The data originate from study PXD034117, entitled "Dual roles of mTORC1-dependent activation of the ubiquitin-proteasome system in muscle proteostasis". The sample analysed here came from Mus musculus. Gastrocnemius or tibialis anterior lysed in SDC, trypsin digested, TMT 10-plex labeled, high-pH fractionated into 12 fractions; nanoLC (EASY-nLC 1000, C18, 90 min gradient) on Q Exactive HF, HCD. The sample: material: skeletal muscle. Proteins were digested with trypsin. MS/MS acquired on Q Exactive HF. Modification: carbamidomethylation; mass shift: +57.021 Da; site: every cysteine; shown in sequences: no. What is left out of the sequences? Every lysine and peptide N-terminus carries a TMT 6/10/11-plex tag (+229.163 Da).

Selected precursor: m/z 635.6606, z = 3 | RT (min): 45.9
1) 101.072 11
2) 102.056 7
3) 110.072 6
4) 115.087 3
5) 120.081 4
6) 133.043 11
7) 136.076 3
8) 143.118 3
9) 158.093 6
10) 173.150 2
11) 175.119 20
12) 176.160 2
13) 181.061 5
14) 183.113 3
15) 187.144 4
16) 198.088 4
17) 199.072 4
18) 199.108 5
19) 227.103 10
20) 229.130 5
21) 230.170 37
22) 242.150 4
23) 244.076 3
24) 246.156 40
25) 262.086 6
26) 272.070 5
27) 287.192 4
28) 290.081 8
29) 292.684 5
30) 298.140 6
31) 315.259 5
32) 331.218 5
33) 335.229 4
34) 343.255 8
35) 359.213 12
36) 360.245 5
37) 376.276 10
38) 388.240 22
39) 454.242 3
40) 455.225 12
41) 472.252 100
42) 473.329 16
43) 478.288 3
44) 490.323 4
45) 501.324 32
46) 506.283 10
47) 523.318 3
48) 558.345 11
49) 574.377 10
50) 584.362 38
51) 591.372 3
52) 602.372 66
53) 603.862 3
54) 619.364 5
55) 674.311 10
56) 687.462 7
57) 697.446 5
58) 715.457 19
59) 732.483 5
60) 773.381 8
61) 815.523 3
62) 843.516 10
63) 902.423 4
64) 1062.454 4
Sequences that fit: {"GTLTLQCEVSDPEAR": "confident, 99%"}
Modified residues: only the fixed ones
Molecular formula: C76[13C]4H134N21[15N]O29S
Mass error: +4.6 ppm
Explained intensity: 80%
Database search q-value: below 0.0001
Protein: Obscurin (Obscn, A2AAJ9)
Organism: Mus musculus
Residues whose order the peaks leave open: S10-D11, P12-E13
Annotation:
1) 101.072 11 (Q immonium)
2) 102.056 7 (E immonium)
3) 110.072 6 (?)
4) 115.087 3 (?)
5) 120.081 4 (?)
6) 133.043 11 (C(cam) immonium)
7) 136.076 3 (?)
8) 143.118 3 (?)
9) 158.093 6 (y1-NH3)
10) 173.150 2 (?)
11) 175.119 20 (y1)
12) 176.160 2 (?)
13) 181.061 5 (?)
14) 183.113 3 (?)
15) 187.144 4 (?)
16) 198.088 4 (?)
17) 199.072 4 (?)
18) 199.108 5 (internal PE-CO)
19) 227.103 10 (internal PE)
20) 229.130 5 (y2-NH3)
21) 230.170 37 (intact tag)
22) 242.150 4 (internal LQ)
23) 244.076 3 (?)
24) 246.156 40 (y2)
25) 262.086 6 (internal CE-CO)
26) 272.070 5 (internal CE-H2O)
27) 287.192 4 (b1)
28) 290.081 8 (internal CE)
29) 292.684 5 (?)
30) 298.140 6 (internal PEA)
31) 315.259 5 (?)
32) 331.218 5 (?)
33) 335.229 4 (?)
34) 343.255 8 (?)
35) 359.213 12 (?)
36) 360.245 5 (a2)
37) 376.276 10 (?)
38) 388.240 22 (b2)
39) 454.242 3 (y4-H2O)
40) 455.225 12 (y4-NH3)
41) 472.252 100 (y4)
42) 473.329 16 (a3)
43) 478.288 3 (?)
44) 490.323 4 (?)
45) 501.324 32 (b3)
46) 506.283 10 (?)
47) 523.318 3 (?)
48) 558.345 11 (?)
49) 574.377 10 (a4)
50) 584.362 38 (b4-H2O)
51) 591.372 3 (?)
52) 602.372 66 (b4)
53) 603.862 3 (?)
54) 619.364 5 (?)
55) 674.311 10 (y6)
56) 687.462 7 (a5)
57) 697.446 5 (b5-H2O)
58) 715.457 19 (b5)
59) 732.483 5 (?)
60) 773.381 8 (y7)
61) 815.523 3 (a6)
62) 843.516 10 (b6)
63) 902.423 4 (y8)
64) 1062.454 4 (y9)